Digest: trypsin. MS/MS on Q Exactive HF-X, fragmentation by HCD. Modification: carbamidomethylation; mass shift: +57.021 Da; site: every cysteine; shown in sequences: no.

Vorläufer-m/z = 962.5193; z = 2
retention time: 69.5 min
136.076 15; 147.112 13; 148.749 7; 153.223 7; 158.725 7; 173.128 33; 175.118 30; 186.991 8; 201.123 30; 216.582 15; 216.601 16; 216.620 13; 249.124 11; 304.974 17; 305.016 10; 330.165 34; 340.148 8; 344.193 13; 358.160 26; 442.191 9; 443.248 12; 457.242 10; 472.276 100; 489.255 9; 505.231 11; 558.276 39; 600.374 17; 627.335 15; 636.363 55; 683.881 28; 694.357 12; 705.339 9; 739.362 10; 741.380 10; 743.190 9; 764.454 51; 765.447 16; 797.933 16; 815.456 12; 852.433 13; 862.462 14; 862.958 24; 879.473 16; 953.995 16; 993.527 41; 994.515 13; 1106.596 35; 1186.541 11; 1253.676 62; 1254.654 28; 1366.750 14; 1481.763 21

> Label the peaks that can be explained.
175.118 = y1+, 636.363 = y5+, 764.454 = y6+, 879.473 = y7+, 993.527 = y8+, 1106.596 = y9+, 1253.676 = y10+, 627.335 = y10++, 1366.750 = y11+, 683.881 = y11++, 1481.763 = y12+, 797.933 = y13++, 862.462 = y14++, 201.123 = b2+, 330.165 = b3+, 443.248 = b4+, 558.276 = b5+, 173.128 = a2+, 953.995 = precursor-NH3++, 340.148 = internal-ELD-H2O, 358.160 = internal-ELD, 862.958 = y14++ 13C

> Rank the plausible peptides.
{"TVELDIFLNDKPVQHR": "99%"}

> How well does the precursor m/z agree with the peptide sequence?
The error is +1.4 ppm relative to the theoretical m/z of 962.5180.